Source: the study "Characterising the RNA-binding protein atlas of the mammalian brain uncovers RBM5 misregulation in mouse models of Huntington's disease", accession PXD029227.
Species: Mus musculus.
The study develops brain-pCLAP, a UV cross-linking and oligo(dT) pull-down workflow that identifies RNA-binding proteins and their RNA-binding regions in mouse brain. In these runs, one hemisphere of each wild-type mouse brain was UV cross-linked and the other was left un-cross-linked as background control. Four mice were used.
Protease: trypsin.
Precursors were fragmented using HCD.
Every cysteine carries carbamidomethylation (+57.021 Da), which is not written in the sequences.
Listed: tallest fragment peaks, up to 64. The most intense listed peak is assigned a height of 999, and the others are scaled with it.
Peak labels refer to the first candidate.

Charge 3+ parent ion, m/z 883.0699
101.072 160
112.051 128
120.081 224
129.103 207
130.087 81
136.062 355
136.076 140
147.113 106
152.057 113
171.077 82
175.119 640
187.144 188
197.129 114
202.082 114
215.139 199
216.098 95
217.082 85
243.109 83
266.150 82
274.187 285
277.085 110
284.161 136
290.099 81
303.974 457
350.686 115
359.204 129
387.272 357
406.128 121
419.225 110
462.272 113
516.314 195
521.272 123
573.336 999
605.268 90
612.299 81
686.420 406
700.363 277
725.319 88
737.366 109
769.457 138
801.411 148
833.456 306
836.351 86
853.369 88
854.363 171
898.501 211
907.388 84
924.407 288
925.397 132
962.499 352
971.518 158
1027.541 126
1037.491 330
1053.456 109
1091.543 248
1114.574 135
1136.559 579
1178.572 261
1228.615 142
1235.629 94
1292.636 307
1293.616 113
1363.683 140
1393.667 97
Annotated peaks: y1 (175.119), y2 (274.187), y3 (387.272), y4 (516.314), y5 (573.336), y6 (686.420), y7 (833.456), y8 (962.499), y9 (1091.543), y10 (1178.572), y12 (1393.667), b2 (215.139), b6 (725.319), b7 (854.363), b8 (925.397), b9 (1053.456), y7-CH4SO (769.457), y8-CH4SO (898.501), y9-CH4SO (1027.541), y10-CH4SO (1114.574), y11-CH4SO (1228.615), b2-H2O (197.129), b3-H2O (284.161), b7-H2O (836.351), b8-H2O (907.388), a2 (187.144), internal NS (202.082), internal TN (216.098), internal SE (217.082), internal QN (243.109), internal M[Oxidation]E (277.085), internal M[Oxidation]EE (406.128), Imm-Q (101.072), Imm-F (120.081)
Hits:
* LTSFM[Oxidation]EEAQNSTNSEEM[Oxidation]LGEIVR [99%]
Modifications: oxidation on M5 and oxidation on M17; Error: +3.4 ppm; Matched intensity: 58%; Bonds covered: 16 of 22; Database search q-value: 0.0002; Protein's organism: Mus musculus; Measured neutral mass: 2646.188 Da; Residues the ladder does not order: L1-T2, S3-E6, N10-S11, T12-N13